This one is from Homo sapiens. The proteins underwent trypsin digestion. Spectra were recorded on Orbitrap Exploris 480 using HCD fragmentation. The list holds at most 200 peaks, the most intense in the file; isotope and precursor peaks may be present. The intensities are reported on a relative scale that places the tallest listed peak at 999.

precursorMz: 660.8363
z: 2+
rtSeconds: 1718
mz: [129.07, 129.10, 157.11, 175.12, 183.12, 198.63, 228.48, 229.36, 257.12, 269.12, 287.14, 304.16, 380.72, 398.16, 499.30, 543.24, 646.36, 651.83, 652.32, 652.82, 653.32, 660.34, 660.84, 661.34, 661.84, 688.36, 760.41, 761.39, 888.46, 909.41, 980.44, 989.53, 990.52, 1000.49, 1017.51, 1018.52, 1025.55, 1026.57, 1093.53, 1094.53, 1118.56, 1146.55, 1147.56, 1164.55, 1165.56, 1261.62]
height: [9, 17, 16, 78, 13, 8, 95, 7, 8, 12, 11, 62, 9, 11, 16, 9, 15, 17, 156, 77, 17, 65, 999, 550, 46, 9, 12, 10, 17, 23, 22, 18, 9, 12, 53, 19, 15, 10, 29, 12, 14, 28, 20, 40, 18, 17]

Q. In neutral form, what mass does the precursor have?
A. 1319.658 Da, from (m/z − 1.00728) × 2.

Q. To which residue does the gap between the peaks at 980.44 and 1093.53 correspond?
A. Observed 113.09, residue mass 113.08, matched to leucine or isoleucine (L/I).

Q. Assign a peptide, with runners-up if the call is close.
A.
1. RALASFNQEER: 0.99

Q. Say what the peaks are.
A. 660.84 = prec(2+) | 661.34 = prec(2+) M+1 | 652.32 = prec-NH3(2+) | 175.12 = y1 | 652.82 = prec-NH3(2+) M+1 | 304.16 = y2 | 1017.51 = b9 | 661.84 = prec(2+) M+2 | 1164.55 = y10 | 1093.53 = y9 | 1146.55 = b10 | 909.41 = y7 | 980.44 = y8 | 1147.56 = b10 M+1 | 1018.52 = b9 M+1 | 1165.56 = y10 M+1 | 651.83 = prec-H2O(2+) | 653.32 = prec-NH3(2+) M+2 | 888.46 = b8 | 499.30 = b5 | 157.11 = y1-H2O | 646.36 = b6 | 1118.56 = a10 | 1000.49 = b9-NH3 | 1094.53 = y9 M+1 | 760.41 = b7 | 287.14 = y2-NH3 | 543.24 = y4-H2O

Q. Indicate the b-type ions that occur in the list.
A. b5, b6, b7, b8, b9 and b10.

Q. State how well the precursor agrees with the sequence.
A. theoretical_mz=660.8364; error=-0.1 ppm.

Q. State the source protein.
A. NKAP-like protein (NKAPL, Q5M9Q1), residues 367 to 377; number of other genes with the same peptide: 1.

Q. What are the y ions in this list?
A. y1, y2, y7, y8, y9 and y10.